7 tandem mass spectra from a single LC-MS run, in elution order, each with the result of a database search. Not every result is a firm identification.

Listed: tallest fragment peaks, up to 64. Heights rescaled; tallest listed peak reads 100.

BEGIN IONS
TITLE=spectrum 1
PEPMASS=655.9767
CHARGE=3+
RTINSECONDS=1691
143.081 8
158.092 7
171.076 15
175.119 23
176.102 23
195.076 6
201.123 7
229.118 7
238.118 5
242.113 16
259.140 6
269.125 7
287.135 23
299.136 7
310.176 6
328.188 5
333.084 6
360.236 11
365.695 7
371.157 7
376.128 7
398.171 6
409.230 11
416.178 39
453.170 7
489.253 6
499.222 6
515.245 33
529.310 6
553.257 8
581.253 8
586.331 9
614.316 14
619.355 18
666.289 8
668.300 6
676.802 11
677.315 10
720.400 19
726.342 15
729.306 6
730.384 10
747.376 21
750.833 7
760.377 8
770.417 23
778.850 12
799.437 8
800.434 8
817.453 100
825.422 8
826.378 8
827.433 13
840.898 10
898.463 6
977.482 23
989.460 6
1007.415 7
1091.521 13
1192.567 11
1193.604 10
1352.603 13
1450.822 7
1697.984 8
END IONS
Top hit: (cam)-TQEVVC(cam)TNC(cam)PTGTTGKR (prob. 75%)
Interpreted peaks:
| m/z | ion |
|---|---|
| 817.453 | y8 |
| 416.178 | b3 |
| 515.245 | b4 |
| 287.135 | b2 |
| 175.119 | y1 |
| 977.482 | y9 |
| 720.400 | y7 |
| 619.355 | y6 |
| 726.342 | y13²⁺ |
| 614.316 | b5 |
| 1091.521 | y10 |
| 1352.603 | y12 |
| 676.802 | y12²⁺ |
| 360.236 | y3 |
| 1192.567 | y11 |
| 409.230 | y8²⁺ |
| 800.434 | y8-NH3 |
| 799.437 | y8-H2O |
| 269.125 | b2-H2O |
| 201.123 | int(EV-CO) |
| 229.118 | int(EV) |
| 158.092 | y1-NH3 |
| 376.128 | int(C(cam)TN) |
| 259.140 | a2 |
| 668.300 | y12-NH3²⁺ |
| 310.176 | y6²⁺ |
| 398.171 | b3-H2O |
| 489.253 | y9²⁺ |
| 328.188 | int(EVV) |

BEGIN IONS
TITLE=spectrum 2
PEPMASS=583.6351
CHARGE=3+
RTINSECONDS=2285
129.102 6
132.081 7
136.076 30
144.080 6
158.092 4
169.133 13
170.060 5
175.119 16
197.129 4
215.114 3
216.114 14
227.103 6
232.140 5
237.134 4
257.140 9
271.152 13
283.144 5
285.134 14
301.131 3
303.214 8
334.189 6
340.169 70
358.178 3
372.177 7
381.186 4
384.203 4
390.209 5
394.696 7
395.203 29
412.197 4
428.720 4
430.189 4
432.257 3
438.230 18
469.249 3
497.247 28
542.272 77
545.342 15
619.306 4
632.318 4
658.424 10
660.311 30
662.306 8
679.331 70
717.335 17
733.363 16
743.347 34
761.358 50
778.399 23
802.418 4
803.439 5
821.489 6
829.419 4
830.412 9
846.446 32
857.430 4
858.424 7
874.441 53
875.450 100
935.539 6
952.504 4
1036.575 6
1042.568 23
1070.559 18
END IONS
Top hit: (carb)-ARPEYTLPVHFYGR (prob. 85%)
Monoisotopic mass: 1747.8794 Da
Interpreted peaks:
| m/z | ion |
|---|---|
| 875.450 | y7 |
| 542.272 | y4 |
| 679.331 | y5 |
| 340.169 | y5²⁺ |
| 874.441 | b7 |
| 761.358 | b6 |
| 743.347 | b6-H2O |
| 846.446 | a7 |
| 660.311 | b5 |
| 136.076 | imm(Y) |
| 395.203 | y3 |
| 497.247 | b4 |
| 778.399 | y6 |
| 1042.568 | a9 |
| 438.230 | y7²⁺ |
| 1070.559 | b9 |
| 175.119 | y1 |
| 733.363 | a6 |
| 285.134 | int(HF) |
| 169.133 | int(PV-CO) |
| 271.152 | b2 |
| 257.140 | int(HF-CO) |
| 662.306 | y5-NH3 |
| 372.177 | b6-H2O²⁺ |
| 858.424 | y7-NH3 |
| 334.189 | int(PVH) |
| 227.103 | int(PE) |
| 232.140 | y2 |
| 237.134 | int(VH) |
| 158.092 | y1-NH3 |
| 384.203 | int(VHF) |
| 381.186 | b6²⁺ |
| 632.318 | a5 |
| 197.129 | int(PV) |
| 428.720 | b7-H2O²⁺ |
| 215.114 | y2-NH3 |
| 469.249 | a4 |

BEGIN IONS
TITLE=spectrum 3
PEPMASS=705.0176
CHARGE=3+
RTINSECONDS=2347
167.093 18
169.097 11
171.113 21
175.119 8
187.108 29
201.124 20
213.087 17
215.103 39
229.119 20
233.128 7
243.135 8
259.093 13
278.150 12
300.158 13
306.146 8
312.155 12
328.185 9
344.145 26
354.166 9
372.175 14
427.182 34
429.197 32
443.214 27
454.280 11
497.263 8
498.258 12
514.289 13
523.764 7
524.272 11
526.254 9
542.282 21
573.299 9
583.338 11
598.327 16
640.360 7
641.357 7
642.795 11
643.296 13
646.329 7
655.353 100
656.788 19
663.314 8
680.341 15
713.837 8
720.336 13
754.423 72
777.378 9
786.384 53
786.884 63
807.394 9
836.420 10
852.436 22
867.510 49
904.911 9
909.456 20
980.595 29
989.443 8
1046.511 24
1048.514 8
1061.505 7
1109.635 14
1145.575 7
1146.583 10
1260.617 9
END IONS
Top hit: VDIDVPDVDVHGPDWH(cam)LK (prob. 65%) or VDIDVPDVDVHGPDWHLK(cam) (prob. 10%)
Same sequence; the site is what is uncertain.
Interpreted peaks under the best match:
| m/z | ion |
|---|---|
| 786.884 | y13²⁺ isotope |
| 786.384 | y13²⁺ |
| 215.103 | b2 |
| 427.182 | int(DVPD) |
| 429.197 | int(DVDV) |
| 187.108 | a2 |
| 443.214 | b4 |
| 344.145 | int(DID) |
| 1046.511 | y8 |
| 852.436 | y6 |
| 542.282 | b5 |
| 909.456 | y7 |
| 680.341 | y11²⁺ |
| 514.289 | a5 |
| 312.155 | int(DVP) |
| 454.280 | y3 |
| 524.272 | b5-H2O |
| 1146.583 | y9 isotope |
| 328.185 | b3 |
| 526.254 | int(PDVDV) |
| 573.299 | y9²⁺ |
| 1260.617 | y10 |
| 777.378 | y13-H2O²⁺ |
| 663.314 | int(PDVDVH) |
| 523.764 | y8²⁺ |
| 1145.575 | y9 |
| 640.360 | y4 |

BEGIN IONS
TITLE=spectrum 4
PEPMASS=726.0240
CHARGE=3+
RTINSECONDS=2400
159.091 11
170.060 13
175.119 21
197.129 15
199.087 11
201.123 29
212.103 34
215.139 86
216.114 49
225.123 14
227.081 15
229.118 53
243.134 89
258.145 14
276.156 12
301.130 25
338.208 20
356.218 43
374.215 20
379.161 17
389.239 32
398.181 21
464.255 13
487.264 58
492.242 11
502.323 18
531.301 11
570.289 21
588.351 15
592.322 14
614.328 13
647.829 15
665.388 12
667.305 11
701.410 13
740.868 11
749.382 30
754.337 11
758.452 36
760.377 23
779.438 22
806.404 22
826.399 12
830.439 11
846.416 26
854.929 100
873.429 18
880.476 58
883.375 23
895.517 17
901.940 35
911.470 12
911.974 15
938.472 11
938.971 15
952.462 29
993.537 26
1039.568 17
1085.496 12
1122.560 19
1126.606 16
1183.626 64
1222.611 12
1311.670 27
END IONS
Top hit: (cam)-WGPPKDDGGSEITNYILEK (prob. 40%)
Interpreted peaks:
| m/z | ion |
|---|---|
| 880.476 | y7 |
| 216.114 | a1 |
| 389.239 | y3 |
| 301.130 | b2 |
| 779.438 | y6 |
| 398.181 | b3 |
| 502.323 | y4 |
| 938.971 | y17²⁺ isotope |
| 258.145 | y2-H2O |
| 665.388 | y5 |
| 276.156 | y2 |
| 938.472 | y17²⁺ |
| 159.091 | imm(W) |

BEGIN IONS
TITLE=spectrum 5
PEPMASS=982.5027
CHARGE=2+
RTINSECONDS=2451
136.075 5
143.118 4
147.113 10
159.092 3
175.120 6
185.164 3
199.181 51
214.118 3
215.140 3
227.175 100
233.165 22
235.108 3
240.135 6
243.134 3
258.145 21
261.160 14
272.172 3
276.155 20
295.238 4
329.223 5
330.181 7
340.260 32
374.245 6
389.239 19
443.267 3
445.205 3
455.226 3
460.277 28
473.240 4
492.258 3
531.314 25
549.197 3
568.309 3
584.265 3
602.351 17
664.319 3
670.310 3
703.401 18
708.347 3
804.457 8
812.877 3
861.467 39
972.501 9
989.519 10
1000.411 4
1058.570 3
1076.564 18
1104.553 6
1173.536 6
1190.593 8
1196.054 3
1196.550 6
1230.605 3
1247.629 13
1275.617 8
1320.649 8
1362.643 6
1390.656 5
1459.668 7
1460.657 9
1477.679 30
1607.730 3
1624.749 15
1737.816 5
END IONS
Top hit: LLLFS(fo)DGNSQGTTAAAIEK (prob. 85%)
Monoisotopic mass: 1962.9898 Da
Interpreted peaks:
| m/z | ion |
|---|---|
| 227.175 | b2 |
| 199.181 | a2 |
| 861.467 | y9 |
| 340.260 | b3 |
| 1477.679 | y15 |
| 460.277 | y4 |
| 531.314 | y5 |
| 233.165 | int(LF-CO) |
| 258.145 | y2-H2O |
| 276.155 | y2 |
| 389.239 | y3 |
| 1076.564 | y11 |
| 703.401 | y7 |
| 602.351 | b5 |
| 1624.749 | y16 |
| 261.160 | int(LF) |
| 1247.629 | y13 |
| 989.519 | y10 |
| 147.113 | y1 |
| 1460.657 | y15-NH3 |
| 972.501 | y10-NH3 |
| 804.457 | y8 |
| 1190.593 | y12 |
| 1459.668 | y15-H2O |
| 1362.643 | b13 |
| 374.245 | int(LLF) |
| 1737.816 | y17 |
| 1607.730 | y16-NH3 |
| 214.118 | int(AAA) |
| 215.140 | int(IE-CO) |
| 1230.605 | y13-NH3 |
| 243.134 | int(IE) |
| 812.877 | y16²⁺ |

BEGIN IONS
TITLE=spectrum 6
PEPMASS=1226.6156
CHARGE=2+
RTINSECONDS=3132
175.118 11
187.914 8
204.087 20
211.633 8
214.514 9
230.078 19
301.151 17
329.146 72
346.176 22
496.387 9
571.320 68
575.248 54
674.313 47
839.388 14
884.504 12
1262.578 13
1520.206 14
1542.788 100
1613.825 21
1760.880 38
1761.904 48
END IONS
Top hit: (carb)-EGVYTVFAPTNEAFQALPLGER (prob. 40%)
Interpreted peaks:
| m/z | ion |
|---|---|
| 1542.788 | y14 |
| 329.146 | b3 |
| 571.320 | y5 |
| 575.248 | b5-H2O |
| 674.313 | b6-H2O |
| 1760.880 | y16 |
| 1613.825 | y15 |
| 230.078 | b2 |
| 301.151 | a3 |
| 839.388 | b7 |
| 175.118 | y1 |

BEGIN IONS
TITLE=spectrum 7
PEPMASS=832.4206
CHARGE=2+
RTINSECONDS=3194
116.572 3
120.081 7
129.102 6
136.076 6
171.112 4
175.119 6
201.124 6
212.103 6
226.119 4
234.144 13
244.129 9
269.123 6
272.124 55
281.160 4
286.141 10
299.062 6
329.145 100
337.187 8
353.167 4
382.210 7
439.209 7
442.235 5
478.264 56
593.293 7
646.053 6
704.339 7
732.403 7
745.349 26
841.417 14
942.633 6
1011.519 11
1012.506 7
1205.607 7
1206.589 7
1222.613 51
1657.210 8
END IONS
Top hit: (carb)-DIGLPNGLTFDPFSK (prob. 85%)
Monoisotopic mass: 1662.8253 Da
Interpreted peaks:
| m/z | ion |
|---|---|
| 329.145 | b3 |
| 478.264 | y4 |
| 272.124 | b2 |
| 1222.613 | y11 |
| 841.417 | y7 |
| 234.144 | y2 |
| 1011.519 | y9 |
| 244.129 | a2 |
| 382.210 | int(GLPN) |
| 593.293 | y5 |
| 1205.607 | y11-NH3 |
| 120.081 | imm(F) |
| 269.123 | int(PNG) |
| 129.102 | y1-H2O |
| 212.103 | int(PN) |
| 442.235 | b4 |
| 171.112 | int(IG) |

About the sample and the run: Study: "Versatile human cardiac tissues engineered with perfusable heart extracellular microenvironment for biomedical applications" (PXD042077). In terms of species, the sample is from Sus scrofa domesticus. Experimental condition: material: decellularized heart extracellular matrix hydrogel. enzyme=trypsin. Peptides were fragmented with HCD and the spectra were recorded on Q Exactive HF.